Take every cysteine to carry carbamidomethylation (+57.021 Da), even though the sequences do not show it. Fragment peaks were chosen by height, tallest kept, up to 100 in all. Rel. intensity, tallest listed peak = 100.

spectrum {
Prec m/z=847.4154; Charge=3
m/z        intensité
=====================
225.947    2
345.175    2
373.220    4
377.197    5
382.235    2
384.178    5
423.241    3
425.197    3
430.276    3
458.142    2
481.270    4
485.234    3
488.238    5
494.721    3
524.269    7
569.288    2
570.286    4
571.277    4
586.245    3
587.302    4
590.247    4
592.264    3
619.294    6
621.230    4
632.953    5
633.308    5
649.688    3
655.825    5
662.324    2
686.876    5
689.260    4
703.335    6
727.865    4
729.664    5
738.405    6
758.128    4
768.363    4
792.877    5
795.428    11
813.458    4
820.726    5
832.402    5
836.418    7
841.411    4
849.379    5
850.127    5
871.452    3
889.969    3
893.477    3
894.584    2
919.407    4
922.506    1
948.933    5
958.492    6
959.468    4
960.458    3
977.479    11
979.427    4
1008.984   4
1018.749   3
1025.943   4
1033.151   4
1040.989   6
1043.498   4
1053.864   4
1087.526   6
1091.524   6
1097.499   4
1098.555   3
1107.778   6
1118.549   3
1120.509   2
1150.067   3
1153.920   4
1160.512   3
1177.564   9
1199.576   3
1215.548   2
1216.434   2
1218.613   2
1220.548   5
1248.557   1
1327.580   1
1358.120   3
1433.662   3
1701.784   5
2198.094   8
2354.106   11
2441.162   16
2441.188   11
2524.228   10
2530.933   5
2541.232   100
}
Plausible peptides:
* VSGTLETKYKWCEYGLTFTEK (99%)
Modified residues: only the fixed ones | Calculated mass: 2539.2305 Da | Explained intensity: 21% | Protein: Non-selective voltage-gated ion channel VDAC2 (Vdac2, Q60930) | Protein's organism: Mus musculus | Neutral mass: 2539.224 Da | Residues the ladder does not order: G3-T4, L5-E6, T7-K10, W11-C12, L16-T17, T19-K21
Fragment matches:
ion	m/z
b4	345.175
y3	377.197
y4	524.269
b6-H2O	569.288
b6	587.302
y6	738.405
y7	795.428
precursor-H2O+++	841.411
y8	958.492
y15++	977.479
b17++	1008.984
y9	1087.526
y17++	1098.555
y19++	1177.564
y11	1433.662
y19	2354.106
y20	2441.162

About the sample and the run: The specimen is from Mus musculus. Conditions of this sample: material: sperm from caudal epididymis; time: 8 weeks old; multiplexed genotypes: Tmem232 knockout and wild type. Digest: trypsin. Instrument used: timsTOF Pro. Multiply charged fragments may be listed at their singly charged m/z, since the data were charge-deconvoluted.